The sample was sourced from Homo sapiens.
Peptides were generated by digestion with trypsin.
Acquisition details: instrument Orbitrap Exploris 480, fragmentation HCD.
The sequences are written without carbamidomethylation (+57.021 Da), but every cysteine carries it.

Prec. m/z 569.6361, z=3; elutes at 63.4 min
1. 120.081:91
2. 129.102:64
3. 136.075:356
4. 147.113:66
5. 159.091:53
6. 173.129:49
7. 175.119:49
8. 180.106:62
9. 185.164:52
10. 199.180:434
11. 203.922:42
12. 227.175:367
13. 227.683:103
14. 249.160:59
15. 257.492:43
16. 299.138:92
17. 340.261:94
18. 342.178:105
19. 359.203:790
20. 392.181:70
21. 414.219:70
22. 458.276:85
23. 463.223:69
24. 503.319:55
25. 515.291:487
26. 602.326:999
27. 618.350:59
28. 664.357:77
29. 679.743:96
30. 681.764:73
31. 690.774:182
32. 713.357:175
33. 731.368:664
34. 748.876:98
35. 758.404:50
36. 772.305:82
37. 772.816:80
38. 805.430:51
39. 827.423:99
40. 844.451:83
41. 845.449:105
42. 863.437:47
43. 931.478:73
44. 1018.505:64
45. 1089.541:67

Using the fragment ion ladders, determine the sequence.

Given a precursor m/z of 569.6361 and a charge of 3+, the neutral mass equals 1705.886 Da.

y series, read from the C-terminus, starting from water plus a proton (19.018):
y1 175.119: +156.101 = R
y3 359.203: +184.084 = a gap that could be P + S
y4 458.276: +99.073 = V
y5 515.291: +57.015 = G
y6 602.326: +87.035 = S
y7 731.368: +129.042 = E
y8 844.451: +113.083 = L/I
y9 931.478: +87.027 = S
y10 1018.505: +87.027 = S
y11 1089.541: +71.036 = A
From the last y ion to the intact peptide (MH+): 617.35 = an unread stretch

b ladder, starting at 1.007 for a proton, read from the N-terminus:
b2 227.175: +226.168 = maybe L/I + L/I
b3 340.261: +113.086 = L/I
b4 503.319: +163.058 = Y
b5 618.350: +115.031 = D
b ion 863.437: +245.087 = a gap that could be M + N

Result: {226.168}LYDASSLESGV{184.084}R, incomplete where a mass is shown. L = Leu or Ile.

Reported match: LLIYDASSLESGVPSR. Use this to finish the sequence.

Gap 226.168 -> LL (226.168)
Gap 184.084 -> PS (184.085)
Total: 1705.889 Da calculated, 1705.886 Da from the precursor.

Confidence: almost certain
Ion assignments: y(1)+ at 175.119, y(3)+ at 359.203, y(3)++ at 180.106, y(4)+ at 458.276, y(5)+ at 515.291, y(6)+ at 602.326, y(7)+ at 731.368, y(8)+ at 844.451, y(9)+ at 931.478, y(10)+ at 1018.505, y(11)+ at 1089.541, b(2)+ at 227.175, b(3)+ at 340.261, b(4)+ at 503.319, b(5)+ at 618.350, b(8)+ at 863.437, y(3)-NH3+ at 342.178, y(7)-H2O+ at 713.357, y(8)-NH3+ at 827.423, y(8)-NH3++ at 414.219, b(7)-H2O+ at 758.404, b(8)-H2O+ at 845.449, a(2)+ at 199.180, internal IYD at 392.181, imm Y at 136.075